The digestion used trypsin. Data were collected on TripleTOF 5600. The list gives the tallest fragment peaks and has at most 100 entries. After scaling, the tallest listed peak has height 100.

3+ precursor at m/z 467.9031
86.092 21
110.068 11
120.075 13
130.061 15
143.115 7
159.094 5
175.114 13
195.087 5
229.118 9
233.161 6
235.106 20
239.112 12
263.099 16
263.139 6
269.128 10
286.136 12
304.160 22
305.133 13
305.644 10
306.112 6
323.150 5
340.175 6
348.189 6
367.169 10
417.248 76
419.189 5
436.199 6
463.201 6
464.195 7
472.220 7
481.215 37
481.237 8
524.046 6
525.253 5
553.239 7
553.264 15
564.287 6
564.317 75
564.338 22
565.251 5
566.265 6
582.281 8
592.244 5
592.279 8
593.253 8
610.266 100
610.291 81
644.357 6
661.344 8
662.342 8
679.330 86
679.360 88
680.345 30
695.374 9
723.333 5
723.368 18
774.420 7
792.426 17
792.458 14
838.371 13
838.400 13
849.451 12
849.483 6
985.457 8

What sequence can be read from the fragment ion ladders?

For precursor m/z 467.9031 and charge 3+: neutral mass 1400.687 Da.

Start at 19.018 (water plus a proton) and follow the y series from the C-terminus:
y2 304.160: +285.142 = a gap that fits E + R, or V + W (order open)
y3 417.248: +113.088 = L/I
y4 564.317: +147.069 = F
y5 679.330: +115.013 = D
y6 792.426: +113.096 = L/I
y7 849.451: +57.025 = G
From the last y ion up to MH+: 552.24 = unidentified residues

With a proton (1.007) as the starting point, the b ladder from the N-terminus reads:
b2 239.112: +238.105 = a gap that fits H + T (order open)
b3 367.169: +128.057 = Q
b5 610.266: +243.097 = a gap that fits D + Q, or E + N, or G + W (order open)
b6 723.368: +113.102 = L/I
b8 985.457: +262.089 = a gap that fits D + F, or M + M (order open)
From the last b ion to the whole peptide (MH+, less water): 398.23 = unidentified residues

From b 367.169, y 849.451 and the neutral mass: 186.08 = W

Result: (238.105 Da)QWGLDFL(285.142 Da), incomplete where a mass is shown. L = Leu or Ile.

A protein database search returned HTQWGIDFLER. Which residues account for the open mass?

238.105: HT, 238.107 by calculation
285.142: ER, 285.144 by calculation
The peptide's calculated mass is 1400.684 Da.

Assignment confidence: 0.99
Fragment assignments: y2 at 304.16, y3 at 417.25, y4 at 564.32, y5 at 679.33, y5(2+) at 340.18, y6 at 792.43, y7 at 849.45, b2 at 239.11, b3 at 367.17, b5 at 610.27, b5(2+) at 305.64, b6 at 723.37, b7 at 838.37, b8 at 985.46, y5-H2O at 661.34, y6-H2O at 774.42, b5-NH3 at 593.25, a5 at 582.28, internal ID at 229.12, internal WGID at 472.22, immonium W at 159.09